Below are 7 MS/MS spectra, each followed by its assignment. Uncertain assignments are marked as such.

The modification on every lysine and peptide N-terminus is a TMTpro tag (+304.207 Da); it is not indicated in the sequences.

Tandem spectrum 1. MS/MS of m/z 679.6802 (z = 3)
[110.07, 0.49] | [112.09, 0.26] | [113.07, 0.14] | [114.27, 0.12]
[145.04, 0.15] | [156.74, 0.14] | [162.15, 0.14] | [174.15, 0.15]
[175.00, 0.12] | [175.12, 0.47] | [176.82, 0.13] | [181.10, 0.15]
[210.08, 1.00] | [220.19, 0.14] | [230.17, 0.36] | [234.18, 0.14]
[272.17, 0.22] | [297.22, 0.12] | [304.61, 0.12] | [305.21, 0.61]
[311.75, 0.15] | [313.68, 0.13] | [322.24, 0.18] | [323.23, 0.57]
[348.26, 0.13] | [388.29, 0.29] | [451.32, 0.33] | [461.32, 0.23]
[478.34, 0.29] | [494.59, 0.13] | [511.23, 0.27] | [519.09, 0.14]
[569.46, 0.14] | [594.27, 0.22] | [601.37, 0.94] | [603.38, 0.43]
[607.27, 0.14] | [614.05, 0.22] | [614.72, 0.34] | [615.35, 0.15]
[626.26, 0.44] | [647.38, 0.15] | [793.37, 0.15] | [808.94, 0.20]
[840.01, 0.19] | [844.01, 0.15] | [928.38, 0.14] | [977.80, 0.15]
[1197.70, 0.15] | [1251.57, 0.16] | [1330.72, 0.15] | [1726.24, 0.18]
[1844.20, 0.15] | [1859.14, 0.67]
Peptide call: none found

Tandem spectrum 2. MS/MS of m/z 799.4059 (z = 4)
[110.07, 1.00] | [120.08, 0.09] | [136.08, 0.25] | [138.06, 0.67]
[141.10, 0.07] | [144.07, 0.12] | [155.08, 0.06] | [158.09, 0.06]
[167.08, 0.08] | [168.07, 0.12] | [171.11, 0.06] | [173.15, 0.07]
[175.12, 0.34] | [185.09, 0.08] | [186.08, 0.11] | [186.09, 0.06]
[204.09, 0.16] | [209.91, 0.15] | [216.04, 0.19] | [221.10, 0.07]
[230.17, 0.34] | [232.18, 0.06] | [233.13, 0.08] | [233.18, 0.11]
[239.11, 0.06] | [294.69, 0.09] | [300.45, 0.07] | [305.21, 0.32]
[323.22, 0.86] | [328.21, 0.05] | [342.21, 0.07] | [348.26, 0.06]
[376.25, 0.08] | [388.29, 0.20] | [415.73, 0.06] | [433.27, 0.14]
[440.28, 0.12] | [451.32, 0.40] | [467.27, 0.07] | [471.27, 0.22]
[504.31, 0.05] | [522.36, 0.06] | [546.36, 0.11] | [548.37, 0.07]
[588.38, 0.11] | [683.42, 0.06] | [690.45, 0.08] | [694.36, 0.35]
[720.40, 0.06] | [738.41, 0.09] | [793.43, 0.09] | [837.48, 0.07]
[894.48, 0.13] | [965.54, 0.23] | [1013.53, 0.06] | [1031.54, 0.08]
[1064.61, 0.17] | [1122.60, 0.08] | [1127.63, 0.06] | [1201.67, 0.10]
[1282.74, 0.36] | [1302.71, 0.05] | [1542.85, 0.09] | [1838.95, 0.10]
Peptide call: GIREPVSVGT[Phospho]PSEGEGLGADGQEHK (20%); GIREPVS[Phospho]VGTPSEGEGLGADGQEHK (10%); another sequence or form (70%)
Interpreted peaks for the first candidate: H immonium = 110.07, y1 = 451.32, b10-H3PO4 = 1282.74, intact tag = 305.21, y2 = 588.38, b16-H3PO4 = 1838.95, y2++ = 294.69

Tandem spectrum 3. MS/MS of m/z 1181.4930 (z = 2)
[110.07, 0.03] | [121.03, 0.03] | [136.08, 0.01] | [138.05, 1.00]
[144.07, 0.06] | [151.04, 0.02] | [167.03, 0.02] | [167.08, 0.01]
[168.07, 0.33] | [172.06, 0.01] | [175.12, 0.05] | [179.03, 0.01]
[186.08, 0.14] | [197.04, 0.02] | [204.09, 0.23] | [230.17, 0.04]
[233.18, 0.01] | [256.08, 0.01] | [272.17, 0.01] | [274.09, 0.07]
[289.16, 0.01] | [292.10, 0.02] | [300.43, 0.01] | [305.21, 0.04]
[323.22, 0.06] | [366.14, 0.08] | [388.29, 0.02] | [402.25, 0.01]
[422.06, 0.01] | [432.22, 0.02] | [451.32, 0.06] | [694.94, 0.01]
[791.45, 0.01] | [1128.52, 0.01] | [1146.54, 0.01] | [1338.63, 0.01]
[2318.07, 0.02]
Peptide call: none found

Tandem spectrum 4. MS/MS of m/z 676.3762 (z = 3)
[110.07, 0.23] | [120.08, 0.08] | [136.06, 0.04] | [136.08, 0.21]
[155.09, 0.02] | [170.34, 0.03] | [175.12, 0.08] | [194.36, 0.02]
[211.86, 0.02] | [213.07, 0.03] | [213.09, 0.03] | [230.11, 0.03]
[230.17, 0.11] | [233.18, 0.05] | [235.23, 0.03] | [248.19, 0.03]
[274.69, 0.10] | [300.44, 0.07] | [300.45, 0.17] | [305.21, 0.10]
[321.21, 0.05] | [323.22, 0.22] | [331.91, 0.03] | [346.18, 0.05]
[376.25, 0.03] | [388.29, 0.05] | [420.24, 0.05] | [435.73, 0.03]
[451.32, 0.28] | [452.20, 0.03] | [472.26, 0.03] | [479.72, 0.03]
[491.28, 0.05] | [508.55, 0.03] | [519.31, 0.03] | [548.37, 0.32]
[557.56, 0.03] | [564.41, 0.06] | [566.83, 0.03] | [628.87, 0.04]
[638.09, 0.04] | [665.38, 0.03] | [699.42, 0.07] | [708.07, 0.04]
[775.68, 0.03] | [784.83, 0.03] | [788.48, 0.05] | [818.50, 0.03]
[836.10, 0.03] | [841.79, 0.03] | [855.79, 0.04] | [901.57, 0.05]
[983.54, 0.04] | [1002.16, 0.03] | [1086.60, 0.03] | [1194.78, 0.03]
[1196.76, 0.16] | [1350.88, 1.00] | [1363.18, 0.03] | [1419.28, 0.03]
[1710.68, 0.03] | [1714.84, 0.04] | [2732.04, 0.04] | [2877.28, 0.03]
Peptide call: AIETVYAAY[Phospho]LPK (20%); AIETVY[Phospho]AAYLPK (10%); another sequence or form (70%)
Interpreted peaks for the first candidate: y2 = 548.37, y1 = 451.32, Y immonium = 136.08, intact tag = 305.21, y2++ = 274.69, b1 = 376.25, b5 = 818.50

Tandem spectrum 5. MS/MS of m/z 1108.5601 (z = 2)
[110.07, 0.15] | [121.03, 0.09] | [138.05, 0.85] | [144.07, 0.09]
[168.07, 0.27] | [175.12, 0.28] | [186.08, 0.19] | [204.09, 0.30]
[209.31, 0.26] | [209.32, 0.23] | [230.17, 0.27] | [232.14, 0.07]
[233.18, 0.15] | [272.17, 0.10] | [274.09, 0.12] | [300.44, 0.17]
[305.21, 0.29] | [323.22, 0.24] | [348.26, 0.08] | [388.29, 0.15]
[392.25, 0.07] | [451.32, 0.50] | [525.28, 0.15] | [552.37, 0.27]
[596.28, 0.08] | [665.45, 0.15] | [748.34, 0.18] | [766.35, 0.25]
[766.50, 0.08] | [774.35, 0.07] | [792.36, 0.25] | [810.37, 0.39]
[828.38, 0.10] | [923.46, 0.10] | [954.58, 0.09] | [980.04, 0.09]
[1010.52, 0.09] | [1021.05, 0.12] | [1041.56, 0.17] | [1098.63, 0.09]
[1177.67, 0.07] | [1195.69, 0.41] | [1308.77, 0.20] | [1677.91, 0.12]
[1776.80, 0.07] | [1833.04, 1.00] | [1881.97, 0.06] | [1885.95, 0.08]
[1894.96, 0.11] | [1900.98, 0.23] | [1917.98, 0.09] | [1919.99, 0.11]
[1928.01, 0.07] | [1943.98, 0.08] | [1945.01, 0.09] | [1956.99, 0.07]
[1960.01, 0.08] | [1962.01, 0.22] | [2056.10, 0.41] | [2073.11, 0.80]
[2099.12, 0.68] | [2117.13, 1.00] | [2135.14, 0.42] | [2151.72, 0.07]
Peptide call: unknown

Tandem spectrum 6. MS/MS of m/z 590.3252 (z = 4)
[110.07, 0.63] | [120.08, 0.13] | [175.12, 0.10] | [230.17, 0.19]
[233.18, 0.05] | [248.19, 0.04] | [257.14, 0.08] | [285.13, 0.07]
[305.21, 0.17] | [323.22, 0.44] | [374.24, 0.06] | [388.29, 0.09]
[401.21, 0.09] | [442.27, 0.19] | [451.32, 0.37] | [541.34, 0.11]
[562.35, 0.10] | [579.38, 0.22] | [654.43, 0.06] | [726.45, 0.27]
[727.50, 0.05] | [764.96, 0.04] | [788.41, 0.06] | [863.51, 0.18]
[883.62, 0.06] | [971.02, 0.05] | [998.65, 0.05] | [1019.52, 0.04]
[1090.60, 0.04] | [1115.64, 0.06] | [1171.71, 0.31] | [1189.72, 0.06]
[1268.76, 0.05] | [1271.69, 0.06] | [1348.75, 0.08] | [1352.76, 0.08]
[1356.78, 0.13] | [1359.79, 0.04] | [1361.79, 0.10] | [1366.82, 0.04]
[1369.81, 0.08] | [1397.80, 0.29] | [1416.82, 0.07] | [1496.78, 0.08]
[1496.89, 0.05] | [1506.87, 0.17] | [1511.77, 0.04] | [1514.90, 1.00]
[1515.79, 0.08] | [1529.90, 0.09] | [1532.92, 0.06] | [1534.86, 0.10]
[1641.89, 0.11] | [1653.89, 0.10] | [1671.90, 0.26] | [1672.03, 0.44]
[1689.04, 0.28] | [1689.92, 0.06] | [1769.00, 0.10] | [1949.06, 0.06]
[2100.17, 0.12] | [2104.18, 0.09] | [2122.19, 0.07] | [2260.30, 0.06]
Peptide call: no peptide assigned

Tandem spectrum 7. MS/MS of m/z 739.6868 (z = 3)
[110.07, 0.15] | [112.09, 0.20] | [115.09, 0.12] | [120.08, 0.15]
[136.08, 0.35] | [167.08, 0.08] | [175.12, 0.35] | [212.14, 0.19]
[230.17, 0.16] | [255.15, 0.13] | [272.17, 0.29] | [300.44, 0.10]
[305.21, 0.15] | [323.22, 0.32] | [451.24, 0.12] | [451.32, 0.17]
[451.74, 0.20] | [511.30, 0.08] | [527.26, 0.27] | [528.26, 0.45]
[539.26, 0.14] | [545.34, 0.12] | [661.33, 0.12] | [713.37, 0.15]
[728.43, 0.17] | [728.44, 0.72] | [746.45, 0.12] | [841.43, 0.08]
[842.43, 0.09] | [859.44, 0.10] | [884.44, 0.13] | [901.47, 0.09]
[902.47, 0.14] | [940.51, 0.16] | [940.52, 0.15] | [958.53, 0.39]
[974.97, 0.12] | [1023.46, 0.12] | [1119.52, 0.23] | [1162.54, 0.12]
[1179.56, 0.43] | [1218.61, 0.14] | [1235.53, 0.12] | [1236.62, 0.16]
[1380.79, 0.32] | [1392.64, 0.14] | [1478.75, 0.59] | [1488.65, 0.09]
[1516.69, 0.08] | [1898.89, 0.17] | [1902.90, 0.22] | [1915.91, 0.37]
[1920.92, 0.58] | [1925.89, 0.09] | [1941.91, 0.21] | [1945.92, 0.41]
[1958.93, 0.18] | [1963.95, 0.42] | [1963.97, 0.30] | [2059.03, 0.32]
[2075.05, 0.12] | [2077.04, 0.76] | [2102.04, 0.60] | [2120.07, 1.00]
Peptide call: RTPS[Phospho]PDYDFYYRPR (80%); RT[Phospho]PSPDYDFYYRPR (5%)
Taxon: Homo sapiens
Interpreted peaks for the first candidate: b4-H3PO4 = 728.44, y8 = 1179.56, Y immonium = 136.08, y1 = 175.12, y2 = 272.17, R-NH3 immonium = 112.09, intact tag = 305.21, b6-H3PO4 = 940.52, F immonium = 120.08, b8-H3PO4 = 1218.61, y6-NH3 = 884.44, y2-NH3 = 255.15, y6++ = 451.24, y8-NH3 = 1162.54, b2-NH3 = 545.34, y6 = 901.47

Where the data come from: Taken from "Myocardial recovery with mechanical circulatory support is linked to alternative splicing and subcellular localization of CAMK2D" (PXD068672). Sample: Homo sapiens. Proteins were cut into peptides with trypsin. Measured on Q Exactive HF-X. Multiply charged fragments may be listed at their singly charged m/z, since the data were charge-deconvoluted.